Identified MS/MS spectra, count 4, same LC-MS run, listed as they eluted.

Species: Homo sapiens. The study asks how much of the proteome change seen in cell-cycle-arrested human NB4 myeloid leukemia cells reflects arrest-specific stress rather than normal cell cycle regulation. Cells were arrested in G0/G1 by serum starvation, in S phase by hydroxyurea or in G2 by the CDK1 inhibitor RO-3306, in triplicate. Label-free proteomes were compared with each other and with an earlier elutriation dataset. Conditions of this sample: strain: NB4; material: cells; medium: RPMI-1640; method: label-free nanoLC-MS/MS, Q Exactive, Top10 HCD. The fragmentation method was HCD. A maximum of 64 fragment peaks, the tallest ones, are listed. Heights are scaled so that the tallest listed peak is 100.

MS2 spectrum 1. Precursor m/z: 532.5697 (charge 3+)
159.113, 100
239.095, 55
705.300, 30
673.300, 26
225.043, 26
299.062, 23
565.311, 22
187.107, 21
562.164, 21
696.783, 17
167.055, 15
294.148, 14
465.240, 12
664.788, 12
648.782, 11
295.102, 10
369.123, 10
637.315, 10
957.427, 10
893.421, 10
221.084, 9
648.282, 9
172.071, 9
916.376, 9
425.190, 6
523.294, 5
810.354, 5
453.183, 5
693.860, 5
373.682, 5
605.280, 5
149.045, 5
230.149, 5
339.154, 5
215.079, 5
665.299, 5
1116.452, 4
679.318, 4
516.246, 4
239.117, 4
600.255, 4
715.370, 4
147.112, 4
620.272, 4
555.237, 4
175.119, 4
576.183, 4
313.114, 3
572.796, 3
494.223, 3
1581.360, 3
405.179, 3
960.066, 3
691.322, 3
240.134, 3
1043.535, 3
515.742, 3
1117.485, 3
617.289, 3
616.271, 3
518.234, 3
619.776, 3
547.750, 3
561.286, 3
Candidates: {"SVNGSGHFC[Carbamidomethyl]GVAEM[Oxidation]K": "secure, 99%"}
PTMs: carbamidomethylation on C9 and oxidation on M14; Molecular formula: C65H102N20O23S2; Calculated monoisotopic mass: 1594.6868 Da; Precursor mass error: +0.3 ppm; Order taken from the database: S1-V2, S5-G6, C9-V11, A12-E13
Fragment annotation: y1 at 147.112, y2 at 294.148, y4 at 494.223, y7 at 810.354, y8 at 957.427, y9(2+) at 547.750, y11(2+) at 619.776, y12(2+) at 648.282, y13(2+) at 705.300, b2 at 187.107, y2-CH4SO at 230.149, y3-H2O at 405.179, y8-CH4SO at 893.421, y9-CH4SO(2+) at 515.742, y13-CH4SO(2+) at 673.300, y13-NH3(2+) at 696.783, a2 at 159.113, y9-CH4SO(2+) isotope at 516.246, y11(2+) isotope at 620.272, y12(2+) isotope at 648.782

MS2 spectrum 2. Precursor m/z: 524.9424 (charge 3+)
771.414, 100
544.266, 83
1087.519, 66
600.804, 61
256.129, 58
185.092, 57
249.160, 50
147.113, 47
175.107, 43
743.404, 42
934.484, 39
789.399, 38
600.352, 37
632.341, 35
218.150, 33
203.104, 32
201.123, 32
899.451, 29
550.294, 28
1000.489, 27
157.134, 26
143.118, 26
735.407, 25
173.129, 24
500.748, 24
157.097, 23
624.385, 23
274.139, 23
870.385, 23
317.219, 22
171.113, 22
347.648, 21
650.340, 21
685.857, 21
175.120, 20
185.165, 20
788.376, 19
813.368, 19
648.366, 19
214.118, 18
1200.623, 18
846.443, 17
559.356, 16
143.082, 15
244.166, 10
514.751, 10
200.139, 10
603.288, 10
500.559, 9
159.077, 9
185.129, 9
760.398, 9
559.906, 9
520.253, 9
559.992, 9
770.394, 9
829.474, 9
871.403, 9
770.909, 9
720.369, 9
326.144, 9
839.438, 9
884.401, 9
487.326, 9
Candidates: {"TTAVISTC[Carbamidomethyl]DHGIVAK": "secure, 99%"}
PTMs: carbamidomethylation on C8; Molecular formula: C66H113N19O23S; Calculated monoisotopic mass: 1571.7977 Da; Precursor mass error: +4.8 ppm; Protein's organism: Homo sapiens; Order taken from the database: C8-D9, G11-I12
Fragment annotation: y1 at 147.113, y2 at 218.150, y3 at 317.219, y5 at 487.326, y5(2+) at 244.166, y6 at 624.385, y8 at 899.451, y9 at 1000.489, y9(2+) at 500.748, y10 at 1087.519, y10(2+) at 544.266, y11 at 1200.623, y11(2+) at 600.804, y12(2+) at 650.340, y13(2+) at 685.857, b2 at 203.104, b3 at 274.139, y2-H2O at 200.139, y2-NH3 at 201.123, b2-H2O at 185.092, b3-H2O at 256.129, a2 at 175.107, internal-AV-CO at 143.118, internal-AV at 171.113

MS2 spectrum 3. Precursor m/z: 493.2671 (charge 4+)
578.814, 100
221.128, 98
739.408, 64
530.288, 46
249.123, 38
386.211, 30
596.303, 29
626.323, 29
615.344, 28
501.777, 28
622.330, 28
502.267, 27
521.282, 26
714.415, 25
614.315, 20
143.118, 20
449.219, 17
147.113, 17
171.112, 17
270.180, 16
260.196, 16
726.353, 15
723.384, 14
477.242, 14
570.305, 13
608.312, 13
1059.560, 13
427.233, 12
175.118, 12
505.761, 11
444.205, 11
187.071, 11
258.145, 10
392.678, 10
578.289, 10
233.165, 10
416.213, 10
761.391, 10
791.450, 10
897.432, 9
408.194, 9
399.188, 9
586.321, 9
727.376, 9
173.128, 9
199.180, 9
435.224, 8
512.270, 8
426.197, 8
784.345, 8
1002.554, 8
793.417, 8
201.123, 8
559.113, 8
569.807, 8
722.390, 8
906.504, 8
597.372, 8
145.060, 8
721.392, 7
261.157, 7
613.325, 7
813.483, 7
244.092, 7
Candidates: {"SGEGLLGLSPGPNGHSHLLK": "secure, 99%"}
PTMs: none; Molecular formula: C86H140N26O27; Calculated monoisotopic mass: 1969.0381 Da; Precursor mass error: +0.6 ppm; Protein's organism: Homo sapiens; Order taken from the database: S1-G2, E3-L5, L6-G7, P12-N13, G14-H15, S16-L18
Fragment annotation: y1 at 147.113, y2 at 260.196, y5 at 597.372, y7 at 791.450, y9 at 1002.554, y9(2+) at 501.777, y10 at 1059.560, y10(2+) at 530.288, y11(2+) at 578.814, y11(3+) at 386.211, y12(2+) at 622.330, b2 at 145.060, b5 at 444.205, b7 at 614.315, y10-H2O(2+) at 521.282, y11-H2O(2+) at 569.807, y11-NH3(2+) at 570.305, y12-H2O(2+) at 613.325, b5-H2O at 426.197, b7-H2O at 596.303, a5 at 416.213, a7 at 586.321, internal-GEG at 244.092, internal-GLS at 258.145

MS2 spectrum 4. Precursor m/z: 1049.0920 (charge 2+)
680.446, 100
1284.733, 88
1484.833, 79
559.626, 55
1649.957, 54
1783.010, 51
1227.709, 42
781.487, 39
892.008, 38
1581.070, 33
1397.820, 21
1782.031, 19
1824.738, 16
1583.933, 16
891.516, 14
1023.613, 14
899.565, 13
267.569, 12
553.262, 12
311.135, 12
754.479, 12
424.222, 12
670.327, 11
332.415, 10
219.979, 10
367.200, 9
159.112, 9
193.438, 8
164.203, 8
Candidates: {"SVQPTVSLGGFEITPPVVLR at M+1": "probable, 90%"}
PTMs: none; Molecular formula: C96H158N24O28; Calculated monoisotopic mass: 2095.1677 Da; Protein's organism: Homo sapiens; Order taken from the database: S1-Q3, P4-T5, G10-F11, E12-I13, P15-R20
Fragment annotation: y6 at 680.446, y7 at 781.487, y9 at 1023.613, y11 at 1227.709, y12 at 1284.733, y13 at 1397.820, y14 at 1484.833, y15 at 1583.933, y17 at 1782.031, y17(2+) at 891.516, a2 at 159.112